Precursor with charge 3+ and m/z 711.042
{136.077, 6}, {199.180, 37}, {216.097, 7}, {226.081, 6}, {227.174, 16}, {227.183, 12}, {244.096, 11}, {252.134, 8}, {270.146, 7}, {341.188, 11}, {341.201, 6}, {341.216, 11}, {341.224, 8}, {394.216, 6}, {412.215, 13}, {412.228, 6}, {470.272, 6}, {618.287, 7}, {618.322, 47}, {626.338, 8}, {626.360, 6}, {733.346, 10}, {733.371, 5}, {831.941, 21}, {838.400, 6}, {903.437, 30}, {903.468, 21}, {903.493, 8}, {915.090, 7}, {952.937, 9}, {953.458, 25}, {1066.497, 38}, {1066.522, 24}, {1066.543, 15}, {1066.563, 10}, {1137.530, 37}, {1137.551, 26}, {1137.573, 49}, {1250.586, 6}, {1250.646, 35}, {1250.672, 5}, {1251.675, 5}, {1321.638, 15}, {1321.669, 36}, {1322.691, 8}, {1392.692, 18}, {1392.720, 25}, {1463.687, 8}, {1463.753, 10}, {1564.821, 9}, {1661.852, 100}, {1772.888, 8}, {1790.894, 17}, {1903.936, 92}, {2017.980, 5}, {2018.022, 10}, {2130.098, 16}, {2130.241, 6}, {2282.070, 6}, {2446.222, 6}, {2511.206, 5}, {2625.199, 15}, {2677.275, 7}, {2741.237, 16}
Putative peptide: IINEPTAAAIAYGLDKREGE 99%
Mods: none
Formula: C93H151N25O32
Calculated monoisotopic mass: 2130.0957 Da
Protein match: Endoplasmic reticulum chaperone BiP (HSPA5, P11021)
Protein positions: 198-217
Species: Homo sapiens
Precursor neutral mass: 2130.104 Da
Fragment annotation: imm(Y) (136.077) | a2 (199.180) | b2 (227.174) | internal-PTA-H2O (252.134) | internal-PTA (270.146) | b3 (341.216) | y5 (618.322) | y6 (733.346) | y8 (903.468) | y9 (1066.522) | y10 (1137.551) | y11 (1250.646) | y12 (1321.669) | y13 (1392.720) | y14 (1463.753) | y15 (1564.821) | y16 (1661.852) | y17-H2O (1772.888) | y17 (1790.894) | y19 (2018.022)

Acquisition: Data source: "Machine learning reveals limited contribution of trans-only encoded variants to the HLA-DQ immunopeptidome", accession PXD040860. The sample derives from Homo sapiens. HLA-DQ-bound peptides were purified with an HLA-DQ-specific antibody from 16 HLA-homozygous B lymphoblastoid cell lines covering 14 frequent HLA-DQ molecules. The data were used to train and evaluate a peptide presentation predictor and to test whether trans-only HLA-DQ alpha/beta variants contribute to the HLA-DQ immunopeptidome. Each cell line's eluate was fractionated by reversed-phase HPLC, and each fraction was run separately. Recorded for this sample: run type: fraction series; strain: IHW09090; material: HLA-homozygous B lymphoblastoid cells; medium: RPMI with 15% fetal bovine serum and sodium pyruvate; extract: HLA-DQ-bound peptides (SPVL3 antibody affinity eluate); fraction: RP-HPLC fraction 23. Digestion enzyme: none used. MS used: TripleTOF 5600.